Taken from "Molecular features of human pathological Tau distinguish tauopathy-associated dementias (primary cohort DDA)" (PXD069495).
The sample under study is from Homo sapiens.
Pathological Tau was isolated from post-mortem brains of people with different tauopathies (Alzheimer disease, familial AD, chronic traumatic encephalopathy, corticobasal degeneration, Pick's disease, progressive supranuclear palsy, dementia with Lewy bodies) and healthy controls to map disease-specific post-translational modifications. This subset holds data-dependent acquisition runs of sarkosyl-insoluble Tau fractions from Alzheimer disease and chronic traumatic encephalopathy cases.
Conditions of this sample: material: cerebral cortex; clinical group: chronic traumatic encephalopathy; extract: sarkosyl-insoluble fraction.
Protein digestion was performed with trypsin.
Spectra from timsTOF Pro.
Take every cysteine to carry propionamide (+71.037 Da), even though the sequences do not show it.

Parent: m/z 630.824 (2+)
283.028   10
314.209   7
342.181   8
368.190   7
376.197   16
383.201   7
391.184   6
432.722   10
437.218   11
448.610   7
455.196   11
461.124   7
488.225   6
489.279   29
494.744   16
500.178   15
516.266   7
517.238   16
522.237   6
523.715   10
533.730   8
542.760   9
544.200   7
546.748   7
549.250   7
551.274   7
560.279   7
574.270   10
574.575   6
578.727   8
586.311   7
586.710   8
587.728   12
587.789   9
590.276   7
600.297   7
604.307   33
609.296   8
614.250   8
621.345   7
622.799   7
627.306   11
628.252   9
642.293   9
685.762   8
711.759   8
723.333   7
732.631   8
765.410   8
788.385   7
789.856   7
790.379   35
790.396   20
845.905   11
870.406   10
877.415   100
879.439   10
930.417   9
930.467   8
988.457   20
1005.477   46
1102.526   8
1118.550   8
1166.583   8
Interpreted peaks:
| m/z | ion |
|---|---|
| 376.197 | y3 +NSR |
| 489.279 | y4 +I |
| 604.307 | y5 +D |
| 790.379 | y6 +W |
| 877.415 | y7 +S |
| 1005.477 | y8 +Q |
| 1118.550 | y9 +I |
| 988.457 | y8-17 |
| 551.274 | y9-17^2+ |
Hits:
1. AAIQSWDINSR (high)
Theoretical neutral mass: 1259.6258 Da
Share of listed intensity explained: 38%
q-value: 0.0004
Source protein: Protein zer-1 homolog (ZER1, Q7Z7L7)
Species: Homo sapiens
Neutral mass: 1259.633 Da
Residues the ladder does not order: N9-R11